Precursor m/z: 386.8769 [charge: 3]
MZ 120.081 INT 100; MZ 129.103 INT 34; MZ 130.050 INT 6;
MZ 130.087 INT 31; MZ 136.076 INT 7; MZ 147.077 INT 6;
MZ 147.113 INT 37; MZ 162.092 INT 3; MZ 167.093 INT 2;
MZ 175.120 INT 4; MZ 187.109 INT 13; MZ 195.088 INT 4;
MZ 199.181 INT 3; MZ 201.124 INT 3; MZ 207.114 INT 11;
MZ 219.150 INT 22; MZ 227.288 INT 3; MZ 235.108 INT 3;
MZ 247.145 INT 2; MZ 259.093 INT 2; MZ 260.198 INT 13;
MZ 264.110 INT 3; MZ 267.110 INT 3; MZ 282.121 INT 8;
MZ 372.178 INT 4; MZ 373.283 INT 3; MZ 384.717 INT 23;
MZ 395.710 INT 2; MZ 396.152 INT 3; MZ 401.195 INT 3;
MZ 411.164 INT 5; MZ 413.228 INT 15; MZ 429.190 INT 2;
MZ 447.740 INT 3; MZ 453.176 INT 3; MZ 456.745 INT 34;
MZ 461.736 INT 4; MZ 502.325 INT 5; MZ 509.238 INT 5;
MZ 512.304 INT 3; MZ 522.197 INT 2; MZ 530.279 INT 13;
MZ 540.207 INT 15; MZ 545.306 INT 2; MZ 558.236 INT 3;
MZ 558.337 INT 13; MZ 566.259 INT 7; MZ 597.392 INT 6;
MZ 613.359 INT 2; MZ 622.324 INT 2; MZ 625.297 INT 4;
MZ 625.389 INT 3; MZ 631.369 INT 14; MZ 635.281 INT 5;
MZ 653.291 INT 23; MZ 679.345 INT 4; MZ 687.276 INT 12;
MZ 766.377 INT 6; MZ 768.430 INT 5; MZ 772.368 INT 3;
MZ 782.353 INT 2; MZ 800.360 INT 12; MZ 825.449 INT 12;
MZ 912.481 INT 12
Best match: VFSGHEELLK
Confidence in the match: firm
Could also be: none close
Modifications: none
Cleavages seen: 9 of 9
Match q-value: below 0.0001
Annotation: F immonium = 120.081, y1 = 147.113, y8++ = 456.745, y1-H2O = 129.103, y1-NH3 = 130.087, y6++ = 384.717, a2 = 219.150, y7++ = 413.228, y5 = 631.369, y9++ = 530.279, y2 = 260.198, y7 = 825.449, y8 = 912.481, internal FS-CO = 207.114, internal SGH = 282.121, internal SGHE = 411.164, y6 = 768.430, internal HEEL = 509.238, y4 = 502.325, internal GH = 195.088, internal EEL = 372.178, internal SGH-H2O = 264.110, y3 = 373.283, internal FS = 235.108, y8-H2O++ = 447.740, internal HE = 267.110, internal HEE = 396.152, internal GHEE = 453.176, internal GH-CO = 167.093, y5-H2O = 613.359, b2 = 247.145, internal EE = 259.093, internal FSGH = 429.190

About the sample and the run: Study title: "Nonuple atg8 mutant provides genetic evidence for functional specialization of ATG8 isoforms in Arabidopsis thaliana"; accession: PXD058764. The sample analysed here came from Arabidopsis thaliana. Protein digestion was performed with trypsin. MS/MS on Orbitrap Exploris 480, fragmentation by HCD.